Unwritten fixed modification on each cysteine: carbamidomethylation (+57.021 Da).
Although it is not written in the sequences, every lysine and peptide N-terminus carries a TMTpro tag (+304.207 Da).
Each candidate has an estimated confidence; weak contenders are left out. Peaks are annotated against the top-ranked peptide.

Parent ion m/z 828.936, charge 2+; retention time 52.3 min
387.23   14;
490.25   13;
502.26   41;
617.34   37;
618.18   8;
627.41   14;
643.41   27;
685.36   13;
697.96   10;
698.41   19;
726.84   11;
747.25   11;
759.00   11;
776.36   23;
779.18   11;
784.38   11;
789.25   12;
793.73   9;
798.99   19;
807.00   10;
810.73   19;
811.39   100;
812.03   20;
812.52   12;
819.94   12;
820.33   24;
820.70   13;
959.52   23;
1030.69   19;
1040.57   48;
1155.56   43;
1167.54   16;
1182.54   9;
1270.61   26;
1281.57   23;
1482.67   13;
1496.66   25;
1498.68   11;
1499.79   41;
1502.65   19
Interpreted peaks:
* 1040.57 = b8
* 1155.56 = b9
* 502.26 = y4
* 617.34 = y5
* 1270.61 = b10
* 959.52 = y9
* 1281.57 = y12
* 698.41 = b4
* 1167.54 = y11
* 387.23 = y3
* 627.41 = b3
* 1482.67 = b12
* 490.25 = b2
* 685.36 = b11^2+
* 789.25 = y7
* 819.94 = parent-18^2+
* 618.18 = y5 isotope
Shortlist:
- ANHAGLGDDDVLR (confidence 99%)
Observed mass: 1655.857 Da

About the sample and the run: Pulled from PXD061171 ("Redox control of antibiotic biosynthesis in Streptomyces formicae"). organism=Streptomyces formicae. The sample: material: whole-cell biomass; medium: SFM agar; time: 5 days growth. Enzyme: trypsin. Mass spectrometer: Orbitrap Eclipse. Fragmentation method: CID. Expect fragment mass errors of up to 0.5 m/z.